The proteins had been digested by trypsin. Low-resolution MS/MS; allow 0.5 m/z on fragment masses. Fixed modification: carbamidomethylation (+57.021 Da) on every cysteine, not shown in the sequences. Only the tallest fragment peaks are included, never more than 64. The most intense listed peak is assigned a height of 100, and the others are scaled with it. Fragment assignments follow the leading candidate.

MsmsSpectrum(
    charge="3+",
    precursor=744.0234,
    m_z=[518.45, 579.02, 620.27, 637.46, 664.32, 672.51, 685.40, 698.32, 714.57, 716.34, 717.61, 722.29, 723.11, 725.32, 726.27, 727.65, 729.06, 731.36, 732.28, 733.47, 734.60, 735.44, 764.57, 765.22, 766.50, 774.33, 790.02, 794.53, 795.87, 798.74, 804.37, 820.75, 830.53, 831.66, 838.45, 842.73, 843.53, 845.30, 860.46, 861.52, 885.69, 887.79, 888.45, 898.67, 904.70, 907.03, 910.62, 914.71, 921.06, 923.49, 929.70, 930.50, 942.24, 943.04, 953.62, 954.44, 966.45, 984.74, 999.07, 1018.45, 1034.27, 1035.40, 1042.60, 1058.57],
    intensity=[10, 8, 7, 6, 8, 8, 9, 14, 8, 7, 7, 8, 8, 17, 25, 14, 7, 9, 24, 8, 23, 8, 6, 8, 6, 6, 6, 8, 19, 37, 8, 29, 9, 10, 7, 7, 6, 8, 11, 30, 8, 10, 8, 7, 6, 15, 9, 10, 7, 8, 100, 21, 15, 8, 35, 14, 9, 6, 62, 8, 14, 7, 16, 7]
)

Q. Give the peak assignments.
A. 664.32 is b11^2+, 725.32 is b6, 729.06 is b12^2+, 774.33 is y7, 838.45 is b7, 907.03 is b15^2+, 966.45 is b8, 999.07 is b17^2+, 1018.45 is y9, 1042.60 is b18^2+

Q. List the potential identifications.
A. HTEEEVLQVM[Oxidation]DEDLQALSK
Assignment confidence: very high, 99%
Runners-up: none

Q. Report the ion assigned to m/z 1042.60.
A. The ion b18^2+ accounts for m/z 1042.60: the first 18 residues (HTEEEVLQVMDEDLQALS), charge 2+.